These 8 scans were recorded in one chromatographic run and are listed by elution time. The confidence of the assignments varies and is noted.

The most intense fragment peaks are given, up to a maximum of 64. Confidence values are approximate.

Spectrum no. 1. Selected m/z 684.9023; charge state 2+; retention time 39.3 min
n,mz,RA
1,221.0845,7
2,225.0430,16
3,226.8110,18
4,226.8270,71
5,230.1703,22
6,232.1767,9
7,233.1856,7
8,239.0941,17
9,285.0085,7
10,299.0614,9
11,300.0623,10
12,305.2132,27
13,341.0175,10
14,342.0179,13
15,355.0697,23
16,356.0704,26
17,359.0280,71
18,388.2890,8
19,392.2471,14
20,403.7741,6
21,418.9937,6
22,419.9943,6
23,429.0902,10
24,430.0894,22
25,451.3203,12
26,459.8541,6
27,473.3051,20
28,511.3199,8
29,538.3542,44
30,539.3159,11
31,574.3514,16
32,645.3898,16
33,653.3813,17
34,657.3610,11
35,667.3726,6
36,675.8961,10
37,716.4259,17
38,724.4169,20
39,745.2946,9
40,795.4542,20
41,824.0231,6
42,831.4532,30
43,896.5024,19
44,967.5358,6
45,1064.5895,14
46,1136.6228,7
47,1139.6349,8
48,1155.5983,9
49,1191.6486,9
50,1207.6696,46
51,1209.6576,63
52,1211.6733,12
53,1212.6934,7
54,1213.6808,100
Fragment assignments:
  305.2132 cleaved tag
  451.3203 y(1)+
  473.3051 b(2)+
  538.3542 y(2)+
  574.3514 b(3)+
  645.3898 b(4)+
  653.3813 y(3)+
  675.8961 precursor-H2O++
  716.4259 b(5)+
  724.4169 y(4)+
  795.4542 y(5)+
  831.4532 b(6)+
  896.5024 y(6)+
  967.5358 y(7)+
Best hit: [+304.2071]-PATAADSK[+304.2071]
Assignment confidence: high
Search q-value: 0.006
Stretches of unproven order: none

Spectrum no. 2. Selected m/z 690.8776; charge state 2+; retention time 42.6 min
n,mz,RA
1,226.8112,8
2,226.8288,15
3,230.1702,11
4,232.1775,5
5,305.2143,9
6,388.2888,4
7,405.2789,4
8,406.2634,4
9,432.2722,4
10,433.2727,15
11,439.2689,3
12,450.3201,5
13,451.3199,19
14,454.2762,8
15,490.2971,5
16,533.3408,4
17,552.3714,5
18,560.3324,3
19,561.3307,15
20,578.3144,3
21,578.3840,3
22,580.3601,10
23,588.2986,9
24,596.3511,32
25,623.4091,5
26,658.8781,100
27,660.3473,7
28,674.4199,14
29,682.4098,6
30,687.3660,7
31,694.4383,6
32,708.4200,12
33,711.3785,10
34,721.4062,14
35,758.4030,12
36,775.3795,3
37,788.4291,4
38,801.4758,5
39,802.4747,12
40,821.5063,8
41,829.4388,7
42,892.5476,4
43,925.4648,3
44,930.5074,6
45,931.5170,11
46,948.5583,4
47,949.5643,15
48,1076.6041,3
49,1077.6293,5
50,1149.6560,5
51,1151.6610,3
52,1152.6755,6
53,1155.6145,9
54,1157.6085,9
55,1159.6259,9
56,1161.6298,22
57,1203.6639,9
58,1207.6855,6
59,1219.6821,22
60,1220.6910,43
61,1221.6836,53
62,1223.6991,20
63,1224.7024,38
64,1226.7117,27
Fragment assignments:
  305.2143 cleaved tag
  406.2634 b(1)+
  439.2689 y(4)-NH3+
  578.3840 a(3)+
  596.3511 y(6)-CH4SO+
  658.8781 precursor-CH4SO++
  660.3473 y(6)+
  711.3785 y(7)-CH4SO+
  721.4062 b(4)+
  775.3795 y(7)+
  925.4648 b(6)+
Best hit: [+304.2071]-TTVN[+0.9840]GM[+15.9949]PALR
Assignment confidence: low

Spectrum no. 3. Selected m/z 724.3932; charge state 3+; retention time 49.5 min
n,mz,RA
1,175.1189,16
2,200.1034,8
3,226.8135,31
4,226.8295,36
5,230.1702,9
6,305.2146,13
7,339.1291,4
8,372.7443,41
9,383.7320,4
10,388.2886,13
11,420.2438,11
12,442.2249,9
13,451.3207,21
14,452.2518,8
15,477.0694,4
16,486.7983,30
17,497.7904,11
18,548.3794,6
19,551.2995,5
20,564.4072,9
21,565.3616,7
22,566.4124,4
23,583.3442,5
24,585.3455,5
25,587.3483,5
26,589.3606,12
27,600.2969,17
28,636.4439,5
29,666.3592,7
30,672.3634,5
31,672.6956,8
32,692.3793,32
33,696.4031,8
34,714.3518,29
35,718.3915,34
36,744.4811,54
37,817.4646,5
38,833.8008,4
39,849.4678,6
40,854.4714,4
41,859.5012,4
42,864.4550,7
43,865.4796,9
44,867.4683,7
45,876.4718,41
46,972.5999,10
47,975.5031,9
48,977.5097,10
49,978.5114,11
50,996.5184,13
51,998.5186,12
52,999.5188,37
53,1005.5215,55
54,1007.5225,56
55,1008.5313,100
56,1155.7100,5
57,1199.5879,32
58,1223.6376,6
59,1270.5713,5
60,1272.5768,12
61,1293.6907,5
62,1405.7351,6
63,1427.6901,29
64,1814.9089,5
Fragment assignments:
  175.1189 y(1)+
  305.2146 cleaved tag
  372.7443 y(3)++
  420.2438 b(1)+
  486.7983 y(5)++
  718.3915 y(9)++
  744.4811 y(3)+
  849.4678 b(6)+
  859.5012 y(4)+
  867.4683 y(13)-H2O++
  876.4718 y(13)++
  972.5999 y(5)+
  1199.5879 b(9)+
  1427.6901 b(11)+
Best hit: [+304.2071]-DASGTINVDIDHK[+304.2071]R plus a sodium ion in place of a proton (+21.982 Da), site not determined
Assignment confidence: fairly high

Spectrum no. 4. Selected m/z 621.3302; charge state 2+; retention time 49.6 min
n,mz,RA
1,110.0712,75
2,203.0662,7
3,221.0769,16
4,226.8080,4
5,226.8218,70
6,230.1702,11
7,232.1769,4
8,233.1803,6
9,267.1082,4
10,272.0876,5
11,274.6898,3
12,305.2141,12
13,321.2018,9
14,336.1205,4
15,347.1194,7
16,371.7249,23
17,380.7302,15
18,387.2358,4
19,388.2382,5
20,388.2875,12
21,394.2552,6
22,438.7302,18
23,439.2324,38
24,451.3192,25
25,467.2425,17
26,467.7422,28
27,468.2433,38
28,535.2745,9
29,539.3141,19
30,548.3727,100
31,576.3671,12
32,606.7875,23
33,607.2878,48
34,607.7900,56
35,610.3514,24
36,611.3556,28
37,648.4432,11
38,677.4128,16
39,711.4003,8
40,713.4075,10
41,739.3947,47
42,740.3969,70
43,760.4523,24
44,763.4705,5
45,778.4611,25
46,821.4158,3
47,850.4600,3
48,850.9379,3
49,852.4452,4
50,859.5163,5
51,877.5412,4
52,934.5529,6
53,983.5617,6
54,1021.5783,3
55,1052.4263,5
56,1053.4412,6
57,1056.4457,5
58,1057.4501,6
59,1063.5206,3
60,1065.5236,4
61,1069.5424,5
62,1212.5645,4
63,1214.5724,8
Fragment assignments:
  203.0662 y(2)-H2O+
  221.0769 y(2)+
  305.2141 cleaved tag
  347.1194 y(4)-H2O+
  548.3727 a(3)+
  576.3671 b(3)+
  677.4128 b(4)+
  760.4523 b(5)-H2O+
  778.4611 b(5)+
  859.5163 b(6)-H2O+
  934.5529 b(7)+
  1021.5783 b(8)+
Best hit: [+304.2071]-LGTTTVGSSD
Assignment confidence: fairly high
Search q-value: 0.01
Peptide ends: one end was not made by the enzyme
Stretches of unproven order: L1-T3, V6-G7, S9-D10

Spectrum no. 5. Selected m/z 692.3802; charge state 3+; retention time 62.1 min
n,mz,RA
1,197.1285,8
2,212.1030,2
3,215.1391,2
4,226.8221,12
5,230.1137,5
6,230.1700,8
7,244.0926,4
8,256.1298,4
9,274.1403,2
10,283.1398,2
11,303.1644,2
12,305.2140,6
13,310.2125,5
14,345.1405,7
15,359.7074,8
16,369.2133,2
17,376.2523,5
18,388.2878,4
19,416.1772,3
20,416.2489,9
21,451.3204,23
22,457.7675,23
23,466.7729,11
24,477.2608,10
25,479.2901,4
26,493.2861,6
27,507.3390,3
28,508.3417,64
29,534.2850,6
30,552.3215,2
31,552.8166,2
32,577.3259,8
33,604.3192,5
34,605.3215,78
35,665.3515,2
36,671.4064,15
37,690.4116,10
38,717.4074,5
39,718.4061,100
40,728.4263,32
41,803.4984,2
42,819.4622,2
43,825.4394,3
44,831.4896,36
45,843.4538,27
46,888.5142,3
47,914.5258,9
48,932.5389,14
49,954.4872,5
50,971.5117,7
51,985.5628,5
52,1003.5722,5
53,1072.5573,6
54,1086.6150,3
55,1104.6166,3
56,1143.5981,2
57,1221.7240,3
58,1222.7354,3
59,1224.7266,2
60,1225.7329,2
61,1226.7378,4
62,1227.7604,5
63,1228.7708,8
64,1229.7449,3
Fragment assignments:
  197.1285 internal LT-H2O
  212.1030 internal TQ-H2O
  215.1391 internal LT
  230.1137 internal TQ
  244.0926 internal QN[+0.9840]
  256.1298 internal TAT-H2O
  274.1403 internal TAT
  305.2140 cleaved tag
  345.1405 internal TQN[+0.9840]
  416.1772 internal ATQN[+0.9840]
  451.3204 y(1)+
  477.2608 b(2)+
  508.3417 y(2)+
  534.2850 b(3)+
  577.3259 a(4)+
  605.3215 b(4)+
  671.4064 y(3)+
  690.4116 a(5)+
  718.4061 b(5)+
  728.4263 y(4)+
  803.4984 a(6)+
  831.4896 b(6)+
  843.4538 y(5)+
  914.5258 b(7)-H2O+
  932.5389 b(7)+
  954.4872 y(6)-NH3+
  971.5117 y(6)+
  985.5628 b(8)-H2O+
  1003.5722 b(8)+
  1072.5573 y(7)+
  1086.6150 b(9)-H2O+
  1104.6166 b(9)+
  1143.5981 y(8)+
Best hit: [+304.2071]-GDGAILTATQN[+0.9840]GYGK[+304.2071]
Assignment confidence: high
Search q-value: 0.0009
Stretches of unproven order: G1-D2

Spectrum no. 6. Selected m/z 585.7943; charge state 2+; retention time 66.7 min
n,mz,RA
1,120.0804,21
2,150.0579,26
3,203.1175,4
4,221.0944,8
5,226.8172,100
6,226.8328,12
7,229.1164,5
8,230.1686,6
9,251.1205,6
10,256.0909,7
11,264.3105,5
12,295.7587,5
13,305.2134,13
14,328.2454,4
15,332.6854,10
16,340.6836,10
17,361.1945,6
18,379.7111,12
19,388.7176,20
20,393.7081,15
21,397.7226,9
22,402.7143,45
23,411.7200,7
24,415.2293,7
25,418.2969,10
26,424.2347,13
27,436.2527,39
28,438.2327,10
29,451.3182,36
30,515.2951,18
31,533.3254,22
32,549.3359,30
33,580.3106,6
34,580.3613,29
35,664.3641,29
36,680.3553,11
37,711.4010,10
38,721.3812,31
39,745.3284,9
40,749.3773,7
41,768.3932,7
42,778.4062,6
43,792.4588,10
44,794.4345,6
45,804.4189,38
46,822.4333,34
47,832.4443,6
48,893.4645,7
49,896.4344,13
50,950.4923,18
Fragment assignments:
  150.0579 y(1)+
  221.0944 y(2)+
  305.2134 cleaved tag
  436.2527 b(1)+
  549.3359 b(2)+
  664.3641 b(3)+
  721.3812 b(4)+
  794.4345 a(5)+
  804.4189 b(5)-H2O+
  822.4333 b(5)+
  893.4645 b(6)+
  950.4923 b(7)+
Best hit: [+304.2071]-MLDGTAGAM
Assignment confidence: high
Peptide ends: one end was not made by the enzyme
Stretches of unproven order: none

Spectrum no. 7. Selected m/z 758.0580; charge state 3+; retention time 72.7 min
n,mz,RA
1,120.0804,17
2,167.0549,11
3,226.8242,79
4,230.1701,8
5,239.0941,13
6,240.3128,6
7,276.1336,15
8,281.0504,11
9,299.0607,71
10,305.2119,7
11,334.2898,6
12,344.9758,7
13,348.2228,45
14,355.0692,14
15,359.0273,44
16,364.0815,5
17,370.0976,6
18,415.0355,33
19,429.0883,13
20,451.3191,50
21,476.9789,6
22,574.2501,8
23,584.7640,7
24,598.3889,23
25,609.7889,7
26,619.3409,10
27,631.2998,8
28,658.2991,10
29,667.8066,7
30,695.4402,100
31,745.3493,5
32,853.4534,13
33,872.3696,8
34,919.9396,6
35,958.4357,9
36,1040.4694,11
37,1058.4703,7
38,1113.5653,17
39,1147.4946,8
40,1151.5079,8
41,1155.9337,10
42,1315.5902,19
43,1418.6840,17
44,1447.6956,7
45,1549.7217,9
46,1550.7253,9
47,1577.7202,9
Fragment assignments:
  120.0804 immonium F
  276.1336 b(2)+
  305.2119 cleaved tag
  348.2228 y(3)++
  451.3191 y(1)+
  574.2501 b(9)++
  598.3889 y(2)+
  658.2991 b(11)-H2O++
  695.4402 y(3)+
  1147.4946 b(9)+
  1315.5902 b(11)-H2O+
  1549.7217 a(13)+
  1550.7253 a(13)+ isotope
  1577.7202 b(13)+
Best hit: FQDEEVQRDVSIMPFK[+304.2071]
Assignment confidence: fairly high
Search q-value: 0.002
Stretches of unproven order: F1-Q2, D3-D9, V10-M13

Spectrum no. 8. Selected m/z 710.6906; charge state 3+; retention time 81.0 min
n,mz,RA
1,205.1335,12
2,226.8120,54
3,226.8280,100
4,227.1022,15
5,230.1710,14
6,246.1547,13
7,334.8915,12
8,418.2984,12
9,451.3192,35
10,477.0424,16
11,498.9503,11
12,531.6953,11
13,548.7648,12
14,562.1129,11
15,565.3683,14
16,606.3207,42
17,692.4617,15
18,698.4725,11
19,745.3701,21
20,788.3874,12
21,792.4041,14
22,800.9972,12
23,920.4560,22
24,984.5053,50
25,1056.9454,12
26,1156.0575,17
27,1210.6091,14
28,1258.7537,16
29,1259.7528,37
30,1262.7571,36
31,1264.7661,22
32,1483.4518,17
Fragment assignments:
  246.1547 y(2)+
  548.7648 y(10)-NH3++
  606.3207 b(2)+
  788.3874 y(7)+
  792.4041 b(3)+
  920.4560 b(4)+
  984.5053 y(9)+
  1210.6091 y(11)+
Best hit: [+304.2071]-WDWQPEPVNEALN[+0.9840]AR
Assignment confidence: medium
Not ruled out: [+304.2071]-WDWQPEPVN[+0.9840]EALNAR, very low
The peaks do not settle the modification site.

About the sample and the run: Digestion of the proteins employed trypsin. The peptides were measured on Orbitrap Fusion Lumos.